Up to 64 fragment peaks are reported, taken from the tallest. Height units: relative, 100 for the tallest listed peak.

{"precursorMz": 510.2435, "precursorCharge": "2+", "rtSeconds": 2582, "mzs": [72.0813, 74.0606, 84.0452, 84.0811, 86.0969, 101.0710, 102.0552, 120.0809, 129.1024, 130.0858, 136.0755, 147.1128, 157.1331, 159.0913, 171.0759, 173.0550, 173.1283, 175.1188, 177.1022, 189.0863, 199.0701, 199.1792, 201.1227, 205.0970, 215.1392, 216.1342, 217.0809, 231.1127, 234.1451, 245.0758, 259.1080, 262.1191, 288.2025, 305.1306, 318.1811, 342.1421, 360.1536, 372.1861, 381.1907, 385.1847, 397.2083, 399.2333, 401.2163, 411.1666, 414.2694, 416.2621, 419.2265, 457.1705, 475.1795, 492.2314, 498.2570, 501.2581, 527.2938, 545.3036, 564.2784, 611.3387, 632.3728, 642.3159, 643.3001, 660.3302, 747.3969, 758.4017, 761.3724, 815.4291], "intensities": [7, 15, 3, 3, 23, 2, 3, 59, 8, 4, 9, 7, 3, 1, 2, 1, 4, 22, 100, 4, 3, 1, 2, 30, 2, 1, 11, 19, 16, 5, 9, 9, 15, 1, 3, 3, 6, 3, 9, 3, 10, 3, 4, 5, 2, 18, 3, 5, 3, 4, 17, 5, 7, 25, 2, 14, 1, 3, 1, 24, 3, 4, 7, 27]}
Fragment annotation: y1 (175.1188) | y2 (288.2025) | y3 (416.2621) | y4 (545.3036) | y5 (660.3302) | y6 (761.3724) | y6++ (381.1907) | b2 (259.1080) | b3 (360.1536) | b4 (475.1795) | y3-NH3 (399.2333) | y4-H2O (527.2938) | y5-H2O (642.3159) | y5-NH3 (643.3001) | y6-H2O++ (372.1861) | b3-H2O (342.1421) | b4-H2O (457.1705) | a1 (84.0452) | a2 (231.1127) | internal-TD-CO (189.0863) | internal-TD-H2O (199.0701) | internal-TD (217.0809) | internal-DE (245.0758) | T immonium (74.0606) | L/I immonium (86.0969) | Q immonium (101.0710) | E immonium (102.0552) | F immonium (120.0809)
Putative peptide: [-17.0265]-QFTDEQLR
Probability correct: 99%
Error: +0.5 ppm; Bond coverage: 6 of 7; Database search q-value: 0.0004; Order not shown by the fragments: Q1-F2
Likely co-fragmented peptide: GFGFITYSK/2 at m/z 510.26, with y1 (147.1128) | b2 (205.0970) | y2 (234.1451) | b3 (262.1191) | y3 (397.2083) | y4 (498.2570) | y5 (611.3387) | y6 (758.4017) | y7 (815.4291)

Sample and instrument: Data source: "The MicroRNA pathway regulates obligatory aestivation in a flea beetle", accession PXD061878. organism=Psylliodes chrysocephalus. Conditions of this sample: material: whole body, adult females (pool of 4). The enzyme used for digestion was trypsin. Instrument: Q Exactive, HCD.